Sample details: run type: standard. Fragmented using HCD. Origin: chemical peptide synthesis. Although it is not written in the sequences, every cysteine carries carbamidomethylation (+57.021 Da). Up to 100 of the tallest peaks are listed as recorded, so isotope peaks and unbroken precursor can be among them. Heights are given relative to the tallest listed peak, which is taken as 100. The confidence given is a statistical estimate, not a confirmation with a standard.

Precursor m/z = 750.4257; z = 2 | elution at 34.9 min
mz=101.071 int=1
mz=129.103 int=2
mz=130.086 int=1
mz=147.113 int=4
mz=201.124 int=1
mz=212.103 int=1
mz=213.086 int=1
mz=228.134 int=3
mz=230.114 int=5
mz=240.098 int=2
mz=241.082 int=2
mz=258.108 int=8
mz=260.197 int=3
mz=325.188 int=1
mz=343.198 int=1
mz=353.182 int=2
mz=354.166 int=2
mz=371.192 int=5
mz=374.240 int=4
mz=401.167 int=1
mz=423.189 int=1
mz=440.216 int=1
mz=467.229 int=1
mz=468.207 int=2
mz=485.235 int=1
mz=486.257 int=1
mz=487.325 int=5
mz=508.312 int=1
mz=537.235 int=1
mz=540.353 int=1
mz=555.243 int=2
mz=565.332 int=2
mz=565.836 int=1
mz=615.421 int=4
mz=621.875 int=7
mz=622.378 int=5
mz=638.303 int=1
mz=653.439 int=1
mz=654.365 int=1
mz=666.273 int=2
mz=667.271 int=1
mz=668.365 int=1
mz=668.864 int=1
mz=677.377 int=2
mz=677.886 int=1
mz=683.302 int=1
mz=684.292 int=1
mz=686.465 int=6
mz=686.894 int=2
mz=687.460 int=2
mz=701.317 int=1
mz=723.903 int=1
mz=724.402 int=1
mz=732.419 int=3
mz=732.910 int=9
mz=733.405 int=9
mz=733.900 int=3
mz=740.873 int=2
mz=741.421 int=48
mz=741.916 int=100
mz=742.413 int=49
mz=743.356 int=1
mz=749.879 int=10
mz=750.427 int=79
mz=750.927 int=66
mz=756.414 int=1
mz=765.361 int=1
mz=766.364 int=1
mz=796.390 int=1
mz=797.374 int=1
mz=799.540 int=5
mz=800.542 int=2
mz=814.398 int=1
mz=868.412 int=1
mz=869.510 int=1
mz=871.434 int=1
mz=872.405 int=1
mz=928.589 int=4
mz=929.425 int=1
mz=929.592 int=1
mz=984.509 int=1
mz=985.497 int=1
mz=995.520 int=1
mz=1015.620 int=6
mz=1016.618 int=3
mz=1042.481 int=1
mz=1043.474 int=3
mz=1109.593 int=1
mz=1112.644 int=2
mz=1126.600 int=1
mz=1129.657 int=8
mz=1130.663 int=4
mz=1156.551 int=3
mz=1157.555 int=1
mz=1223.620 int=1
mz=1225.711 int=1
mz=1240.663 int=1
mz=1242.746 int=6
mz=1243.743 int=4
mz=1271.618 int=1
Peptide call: QELNSEIAKLNLK
Certainty: 99%
Elemental formula: C65H114N18O22
Calculated mass: 1498.8355 Da
Intensity explained: 86%
Bonds covered: 11 of 12
Stretches of unproven order: Q1-E2
Ions assigned:
* 101.071 = a1
* 129.103 = y1-H2O
* 130.086 = y1-NH3
* 147.113 = y1
* 228.134 = LN internal
* 230.114 = a2
* 240.098 = b2-H2O
* 241.082 = b2-NH3
* 258.108 = b2
* 260.197 = y2
* 343.198 = a3
* 353.182 = b3-H2O
* 354.166 = b3-NH3
* 371.192 = b3
* 374.240 = y3
* 467.229 = b4-H2O
* 468.207 = b4-NH3
* 485.235 = b4
* 487.325 = y4
* 508.312 = y9++
* 555.243 = b5-NH3
* 565.332 = y10++
* 565.836 = y10++ 13C
* 615.421 = y5
* 621.875 = y11++
* 622.378 = y11++ 13C
* 668.365 = b12-H2O++
* 668.864 = b12-H2O++ 13C
* 677.377 = b12++
* 683.302 = b6-H2O
* 684.292 = b6-NH3
* 686.465 = y6
* 701.317 = b6
* 741.421 = precursor-H2O++
* 741.916 = precursor-NH3++
* 742.413 = precursor-NH3++ 13C
* 750.427 = precursor++
* 750.927 = precursor++ 13C
* 796.390 = b7-H2O
* 797.374 = b7-NH3
* 799.540 = y7
* 800.542 = y7 13C
* 814.398 = b7
* 868.412 = b8-NH3
* 928.589 = y8
* 929.592 = y8 13C
* 995.520 = b9-H2O
* 1015.620 = y9
* 1016.618 = y9 13C
* 1109.593 = b10-NH3
* 1112.644 = y10-NH3
* 1126.600 = b10
* 1129.657 = y10
* 1130.663 = y10 13C
* 1223.620 = b11-NH3
* 1225.711 = y11-NH3
* 1240.663 = b11
* 1242.746 = y11
* 1243.743 = y11 13C